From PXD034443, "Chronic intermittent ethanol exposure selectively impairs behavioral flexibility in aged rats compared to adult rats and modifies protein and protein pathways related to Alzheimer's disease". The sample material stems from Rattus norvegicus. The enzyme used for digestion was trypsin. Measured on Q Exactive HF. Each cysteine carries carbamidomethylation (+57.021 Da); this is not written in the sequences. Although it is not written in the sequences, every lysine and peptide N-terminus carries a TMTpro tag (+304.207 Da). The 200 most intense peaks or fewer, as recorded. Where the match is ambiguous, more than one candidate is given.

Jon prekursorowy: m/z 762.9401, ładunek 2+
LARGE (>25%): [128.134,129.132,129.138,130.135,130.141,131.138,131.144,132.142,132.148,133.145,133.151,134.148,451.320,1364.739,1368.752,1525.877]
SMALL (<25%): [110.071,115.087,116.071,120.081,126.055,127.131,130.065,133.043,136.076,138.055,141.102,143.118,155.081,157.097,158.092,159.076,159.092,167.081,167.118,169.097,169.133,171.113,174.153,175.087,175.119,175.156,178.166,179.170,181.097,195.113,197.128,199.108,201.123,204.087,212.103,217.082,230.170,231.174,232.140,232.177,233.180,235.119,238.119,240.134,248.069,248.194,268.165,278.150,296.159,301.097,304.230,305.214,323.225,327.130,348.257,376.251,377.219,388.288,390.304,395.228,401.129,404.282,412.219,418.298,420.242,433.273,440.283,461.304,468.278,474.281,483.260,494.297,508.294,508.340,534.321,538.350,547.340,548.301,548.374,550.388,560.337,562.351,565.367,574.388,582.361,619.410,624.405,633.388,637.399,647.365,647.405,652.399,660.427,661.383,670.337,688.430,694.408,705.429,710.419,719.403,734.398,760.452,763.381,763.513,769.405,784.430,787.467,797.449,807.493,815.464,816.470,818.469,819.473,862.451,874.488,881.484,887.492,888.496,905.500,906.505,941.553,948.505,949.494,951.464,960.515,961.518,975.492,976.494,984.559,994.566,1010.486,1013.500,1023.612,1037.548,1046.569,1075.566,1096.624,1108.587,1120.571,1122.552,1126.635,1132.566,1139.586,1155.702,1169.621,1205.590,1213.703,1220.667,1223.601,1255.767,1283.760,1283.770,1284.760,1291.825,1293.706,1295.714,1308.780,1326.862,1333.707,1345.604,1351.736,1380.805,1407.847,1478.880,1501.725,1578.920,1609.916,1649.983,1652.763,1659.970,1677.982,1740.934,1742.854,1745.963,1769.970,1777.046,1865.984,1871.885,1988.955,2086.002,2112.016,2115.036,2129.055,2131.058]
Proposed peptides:
- LFSYCVK: confident, 99%
PTMs: only the fixed ones | Chemical formula: C59[13C]14H115N11[15N]4O17S | Calculated mass: 1523.8667 Da | Precursor mass error: -0.7 ppm | Matched intensity: 67% | Cleavages seen: 6 of 6 | Protein match: E3 ubiquitin-protein ligase UBR4 (Ubr4, Q2TL32) | Protein's organism: Rattus norvegicus | Measured neutral mass: 1523.866 Da | Stretches of unproven order: none
Peak assignments:
- 451.32: y1
- 550.39: y2
- 710.42: y3
- 960.52: y5
- 418.30: b1
- 565.37: b2
- 652.40: b3
- 815.46: b4
- 975.49: b5
- 797.45: b4-H2O
- 390.30: a1
- 624.41: a3
- 787.47: a4
- 120.08: Imm-F
- 133.04: Imm-C(cam)
- 136.08: Imm-Y
- 305.21: whole tag
- 127.13: reporter ion
- 128.13: reporter ion
- 129.13: reporter ion
- 129.14: reporter ion
- 130.14: reporter ion
- 130.14: reporter ion
- 131.14: reporter ion
- 131.14: reporter ion
- 132.14: reporter ion
- 132.15: reporter ion
- 133.15: reporter ion
- 133.15: reporter ion
- 134.15: reporter ion
- 961.52: y5 isotope